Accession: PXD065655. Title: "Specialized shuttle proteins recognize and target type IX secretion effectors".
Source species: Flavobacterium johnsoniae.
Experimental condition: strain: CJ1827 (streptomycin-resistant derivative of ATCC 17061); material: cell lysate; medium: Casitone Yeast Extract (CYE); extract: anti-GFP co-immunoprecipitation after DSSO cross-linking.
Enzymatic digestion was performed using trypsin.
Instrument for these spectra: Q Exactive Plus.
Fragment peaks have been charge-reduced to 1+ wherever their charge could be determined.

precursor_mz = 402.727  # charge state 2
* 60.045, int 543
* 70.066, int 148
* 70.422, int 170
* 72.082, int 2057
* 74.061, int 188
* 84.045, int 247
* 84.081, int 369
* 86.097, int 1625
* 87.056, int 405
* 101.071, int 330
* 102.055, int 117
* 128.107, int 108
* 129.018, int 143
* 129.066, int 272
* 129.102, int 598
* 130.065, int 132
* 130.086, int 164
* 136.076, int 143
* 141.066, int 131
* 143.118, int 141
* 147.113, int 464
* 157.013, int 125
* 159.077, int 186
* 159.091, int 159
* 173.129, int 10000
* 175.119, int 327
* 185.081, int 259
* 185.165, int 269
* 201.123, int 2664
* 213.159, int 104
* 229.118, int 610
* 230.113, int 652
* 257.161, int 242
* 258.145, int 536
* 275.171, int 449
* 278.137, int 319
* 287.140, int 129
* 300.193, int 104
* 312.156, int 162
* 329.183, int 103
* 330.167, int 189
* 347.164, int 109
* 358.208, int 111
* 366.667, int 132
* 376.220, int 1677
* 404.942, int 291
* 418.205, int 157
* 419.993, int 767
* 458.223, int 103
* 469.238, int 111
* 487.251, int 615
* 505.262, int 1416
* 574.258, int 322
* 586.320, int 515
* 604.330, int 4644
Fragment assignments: 147.113 y1 | 275.171 y2 | 376.220 y3 | 505.262 y4 | 604.330 y5 | 201.123 b2 | 300.193 b3 | 129.102 y1-H2O | 130.086 y1-NH3 | 257.161 y2-H2O | 258.145 y2-NH3 | 358.208 y3-H2O | 487.251 y4-H2O | 586.320 y5-H2O | 60.045 a1 | 173.129 a2 | 185.165 internal LV-CO | 213.159 internal LV | 229.118 internal VE | 230.113 internal TQ | 312.156 internal VET-H2O | 330.167 internal VET | 458.223 internal VETQ | 72.082 imm(V) | 74.061 imm(T) | 84.045 imm(E-H2O) | 84.081 imm(K-NH3) | 86.097 imm(L/I) | 101.071 imm(Q) | 102.055 imm(E)
First choice: SLVETQK (firm, 99%)
Modified residues: none; Monoisotopic mass: 803.4389 Da; Intensity explained: 86%; Bonds covered: 5 of 6; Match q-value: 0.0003; From protein: Zinc protease (SAMN05444388_1068, A0A1M5PRW3); Position in protein: 327-333; Protein's organism: Flavobacterium johnsoniae; Precursor neutral mass: 803.439 Da; Residues the ladder does not order: S1-L2